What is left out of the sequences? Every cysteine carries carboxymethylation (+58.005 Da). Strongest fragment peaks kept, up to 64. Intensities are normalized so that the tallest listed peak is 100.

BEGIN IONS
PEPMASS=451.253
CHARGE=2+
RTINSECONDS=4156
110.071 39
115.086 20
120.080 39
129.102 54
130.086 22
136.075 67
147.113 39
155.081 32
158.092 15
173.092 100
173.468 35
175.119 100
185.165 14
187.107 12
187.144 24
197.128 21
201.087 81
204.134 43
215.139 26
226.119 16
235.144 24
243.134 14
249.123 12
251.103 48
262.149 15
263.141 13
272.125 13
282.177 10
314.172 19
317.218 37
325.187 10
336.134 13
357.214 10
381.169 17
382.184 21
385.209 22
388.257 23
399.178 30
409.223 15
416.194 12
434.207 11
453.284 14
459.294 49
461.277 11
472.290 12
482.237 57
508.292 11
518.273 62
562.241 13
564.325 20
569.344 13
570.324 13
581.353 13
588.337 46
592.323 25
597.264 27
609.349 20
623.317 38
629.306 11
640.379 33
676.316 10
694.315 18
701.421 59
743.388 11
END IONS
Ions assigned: 147.113 is y1, 204.134 is y2, 317.218 is y3, 388.257 is y4, 459.294 is y5, 588.337 is y6, 701.421 is y7, 201.087 is b2, 314.172 is b3, 129.102 is y1-H2O, 130.086 is y1-NH3, 187.107 is y2-NH3, 570.324 is y6-H2O, 173.092 is a2, 272.125 is internal EAA, 385.209 is internal LEAA
Peptide matches:
#1 AELEAALGK 99%
Molecular formula: C39H68N10O14 | Calculated monoisotopic mass: 900.4916 Da | Measured neutral mass: 900.491 Da | Order taken from the database: A1-E2

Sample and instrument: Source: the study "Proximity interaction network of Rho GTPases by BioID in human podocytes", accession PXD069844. Biological source: Homo sapiens. Sample conditions: material: immortalized podocytes, streptavidin pulldown; treatment: BioID bait Rac1; genotype: wild type. The enzyme used for digestion was trypsin. These spectra were measured on Orbitrap Fusion.